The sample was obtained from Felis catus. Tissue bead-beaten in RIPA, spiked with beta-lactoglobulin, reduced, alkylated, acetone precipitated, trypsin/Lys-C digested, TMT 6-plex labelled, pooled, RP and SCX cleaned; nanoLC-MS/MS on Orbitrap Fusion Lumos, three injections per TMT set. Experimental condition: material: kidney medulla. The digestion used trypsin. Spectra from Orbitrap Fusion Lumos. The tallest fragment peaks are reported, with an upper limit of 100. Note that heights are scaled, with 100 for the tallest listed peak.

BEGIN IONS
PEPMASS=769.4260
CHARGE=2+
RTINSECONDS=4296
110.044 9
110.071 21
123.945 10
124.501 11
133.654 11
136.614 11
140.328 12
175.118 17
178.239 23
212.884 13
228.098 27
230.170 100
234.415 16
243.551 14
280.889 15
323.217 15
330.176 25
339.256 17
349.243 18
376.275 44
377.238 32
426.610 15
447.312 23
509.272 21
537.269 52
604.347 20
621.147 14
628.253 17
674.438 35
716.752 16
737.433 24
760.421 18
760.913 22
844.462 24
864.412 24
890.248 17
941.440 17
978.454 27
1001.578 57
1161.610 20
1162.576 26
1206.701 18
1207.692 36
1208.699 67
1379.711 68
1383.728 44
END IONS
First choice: [TMT6plex]-FC[Carbamidomethyl]PTENIAK[TMT6plex] (near certain, 99%)
Molecular formula: C63[13C]8H114N14[15N]2O19S
Monoisotopic mass: 1536.8376 Da
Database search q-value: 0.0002
Protein match: Alpha-MPP (PMPCA, A0ABI8A4T2)
Position in protein: 226-234
Protein's organism: Felis catus
Fragment annotation: 230.17 is cleaved tag, 349.24 is a1, 376.28 is y1, 377.24 is b1, 447.31 is y2, 509.27 is a2, 537.27 is b2, 674.44 is y4, 760.42 is precursor-H2O 2+, 760.91 is precursor-NH3 2+, 864.41 is b5, 978.45 is b6, 1001.58 is y7, 1161.61 is y8, 1162.58 is b8